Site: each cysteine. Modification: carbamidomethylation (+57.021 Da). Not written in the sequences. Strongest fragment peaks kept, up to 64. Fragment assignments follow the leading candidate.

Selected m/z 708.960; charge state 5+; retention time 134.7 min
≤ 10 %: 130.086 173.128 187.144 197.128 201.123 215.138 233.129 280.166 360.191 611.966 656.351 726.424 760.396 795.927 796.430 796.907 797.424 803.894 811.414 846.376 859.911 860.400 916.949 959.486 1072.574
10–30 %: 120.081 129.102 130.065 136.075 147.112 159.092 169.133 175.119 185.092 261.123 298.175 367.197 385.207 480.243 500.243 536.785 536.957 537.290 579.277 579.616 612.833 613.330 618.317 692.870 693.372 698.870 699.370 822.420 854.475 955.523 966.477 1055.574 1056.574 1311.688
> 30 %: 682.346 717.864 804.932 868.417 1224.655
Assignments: 868.417 is b14^2; 804.932 is y16^2; 1224.655 is y12; 717.864 is b12^2; 682.346 is b11^2; 613.330 is y5; 822.420 is b7; 537.290 is y16^3+i; 1056.574 is y10; 385.207 is internal-PSLS; 536.785 is b9^2; 500.243 is y4; 612.833 is y12^2; 169.133 is internal-PV-CO; 854.475 is y8; 480.243 is b8^2; 136.075 is imm(Y); 159.092 is imm(W); 185.092 is internal-PS; 579.616 is b14^3+i; 618.317 is b10^2; 536.957 is y16^3; 129.102 is y1-H2O; 147.112 is y1; 298.175 is internal-PSL; 955.523 is y9; 1311.688 is y13; 966.477 is b16^2; 579.277 is b14^3; 959.486 is b8; 656.351 is y13^2; 916.949 is b15^2; 796.430 is y16-H2O^2+i; 201.123 is internal-SL; 173.128 is internal-SL-CO; 130.086 is y1-NH3; 795.927 is y16-H2O^2; 859.911 is b14-NH3^2; 280.166 is internal-PSL-H2O; 197.128 is internal-PV
Call: RENIATHHLYQAWDPVPSLSPATTGALISHEK at M+1 [0.90]
Protein: Huntingtin (HTT, P42858) | Location: 2565-2596 | Order taken from the database: R1-H7, W13-D14, P17-L19, P21-A22, G25-L27, S29-E31

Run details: Sample origin: Homo sapiens. Conditions of this sample: run type: fraction series; strain: HEK293; material: cells; dose: 250 µg peptide; fraction: 06. Enzyme used for proteolysis: trypsin. The peptide ions were fragmented by HCD.